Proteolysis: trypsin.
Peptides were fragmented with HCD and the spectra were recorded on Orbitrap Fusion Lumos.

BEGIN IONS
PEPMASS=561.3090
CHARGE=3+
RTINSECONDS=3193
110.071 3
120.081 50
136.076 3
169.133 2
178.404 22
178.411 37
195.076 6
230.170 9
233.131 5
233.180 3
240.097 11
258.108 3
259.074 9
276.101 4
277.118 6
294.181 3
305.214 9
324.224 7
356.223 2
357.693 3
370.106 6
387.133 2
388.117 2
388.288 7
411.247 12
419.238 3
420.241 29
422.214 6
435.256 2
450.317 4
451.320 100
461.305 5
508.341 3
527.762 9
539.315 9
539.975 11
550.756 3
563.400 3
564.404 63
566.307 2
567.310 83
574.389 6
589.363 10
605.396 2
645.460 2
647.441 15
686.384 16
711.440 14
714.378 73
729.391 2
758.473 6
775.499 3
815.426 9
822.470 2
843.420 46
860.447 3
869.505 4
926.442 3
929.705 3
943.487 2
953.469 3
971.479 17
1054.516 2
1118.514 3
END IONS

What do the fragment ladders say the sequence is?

The precursor sits at m/z 561.3090 with charge 3+, so the neutral mass is 1680.905 Da.

y series, C-terminal residue first, counted from water plus a proton (19.018):
y1 451.320: +432.302 = K(+304.21)
y2 564.404: +113.084 = L/I
y3 711.440: +147.036 = M(+15.99)
Step from the final y ion to the whole peptide (MH+): 970.47 = a stretch of undetermined residues

Stepping through the b ions from the N-terminus, beginning from a proton (1.007):
b1 420.241: +419.234 = D with the terminal +304.21
b2 567.310: +147.069 = F
b3 714.378: +147.068 = F
b4 843.420: +129.042 = E
b5 971.479: +128.059 = Q
b6 1118.514: +147.035 = M(+15.99)
The whole peptide (MH+ - H2O) lies 545.39 above the last b ion, matching possibly K(+304.21) + L/I

For the matched peptide, [TMTpro]-DFFEQM[Oxidation]LK[TMTpro], the calculated mass is 1680.904 Da. The ladders do not distinguish L from I.

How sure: 99%
Matched peaks: y1 (451.32), y2 (564.40), y3 (711.44), y3^2 (356.22), b1 (420.24), b2 (567.31), b3 (714.38), b4 (843.42), b5 (971.48), b6 (1118.51), y3-64 (647.44), y3-64^2 (324.22), y4-64 (775.50), y4-17 (822.47), b5-18 (953.47), b6-64 (1054.52), a2 (539.32), a3 (686.38), a4 (815.43), a5 (943.49), p-64^3 (539.98), internal EQ-18 (240.10), internal EQ (258.11), internal QM[Oxidation] (276.10), internal FE (277.12), F immonium (120.08), cleaved tag (305.21)